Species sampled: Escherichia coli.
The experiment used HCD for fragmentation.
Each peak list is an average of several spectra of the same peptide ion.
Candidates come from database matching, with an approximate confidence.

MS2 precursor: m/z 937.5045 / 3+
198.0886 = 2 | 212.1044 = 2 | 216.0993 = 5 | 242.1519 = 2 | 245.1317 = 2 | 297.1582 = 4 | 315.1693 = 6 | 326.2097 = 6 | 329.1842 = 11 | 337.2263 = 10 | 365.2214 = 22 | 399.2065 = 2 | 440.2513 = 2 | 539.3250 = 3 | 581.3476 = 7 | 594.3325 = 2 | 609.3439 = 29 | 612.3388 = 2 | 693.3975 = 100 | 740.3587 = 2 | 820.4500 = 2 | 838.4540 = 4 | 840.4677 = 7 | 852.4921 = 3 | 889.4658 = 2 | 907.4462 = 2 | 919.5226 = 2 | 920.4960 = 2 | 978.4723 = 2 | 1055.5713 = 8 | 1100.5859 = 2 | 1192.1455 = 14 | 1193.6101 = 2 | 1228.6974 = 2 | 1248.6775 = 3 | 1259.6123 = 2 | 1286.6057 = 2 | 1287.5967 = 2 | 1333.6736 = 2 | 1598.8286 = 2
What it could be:
1. NTVLPSGLLFVAHKYDPTTPWINAR | very likely, 90%
Elemental formula: C131H200N34O35
Theoretical neutral mass: 2809.4915 Da
Order taken from the database: N1-T2, P5-S6, G7-A12, H13-K14, Y15-D16, P17-R25
Peak identities:
1192.1455,y21²⁺
1055.5713,y9
315.1693,b3
216.0993,b2
297.1582,b3-H2O
1248.6775,y22²⁺
1333.6736,y11
594.3325,b6-H2O
612.3388,b6
198.0886,b2-H2O
1598.8286,y13